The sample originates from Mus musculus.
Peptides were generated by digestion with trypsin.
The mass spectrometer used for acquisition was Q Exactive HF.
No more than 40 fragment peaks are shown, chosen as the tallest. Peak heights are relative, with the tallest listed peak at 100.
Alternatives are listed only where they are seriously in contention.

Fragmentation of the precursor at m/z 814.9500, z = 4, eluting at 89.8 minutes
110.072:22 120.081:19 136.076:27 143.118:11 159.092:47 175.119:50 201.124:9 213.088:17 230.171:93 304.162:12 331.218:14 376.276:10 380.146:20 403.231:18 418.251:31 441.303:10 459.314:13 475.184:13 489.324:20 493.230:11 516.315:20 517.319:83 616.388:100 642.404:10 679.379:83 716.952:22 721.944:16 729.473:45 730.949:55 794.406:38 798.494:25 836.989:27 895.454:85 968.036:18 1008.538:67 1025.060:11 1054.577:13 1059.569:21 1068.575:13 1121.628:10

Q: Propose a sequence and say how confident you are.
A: (tmt)-TSVVLSWTK(tmt)PDFDGGSIITDYLVER - 99%

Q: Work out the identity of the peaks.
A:
120.081	immonium F
136.076	immonium Y
159.092	immonium W
175.119	y1
201.124	LS internal
213.088	PD internal
230.171	tag ion
304.162	y2
331.218	b1
380.146	TDY internal
403.231	y3
418.251	b2
441.303	TK(tmt)-H2O internal
459.314	TK(tmt) internal
475.184	PDFD internal
489.324	a3
493.230	ITDY internal
516.315	y4
517.319	b3
616.388	b4
679.379	y5
721.944	b9-H2O^2+
729.473	b5
730.949	b9^2+
794.406	y6
798.494	b6-H2O
836.989	b11^2+
895.454	y7
968.036	b13^2+
1008.538	y8
1025.060	b15^2+
1059.569	b16-H2O^2+
1068.575	b16^2+
1121.628	y9

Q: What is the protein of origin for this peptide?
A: Titin (Ttn, A2ASS6), residues 29266 to 29290.

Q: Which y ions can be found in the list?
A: y1, y2, y3, y4, y5, y6, y7, y8 and y9.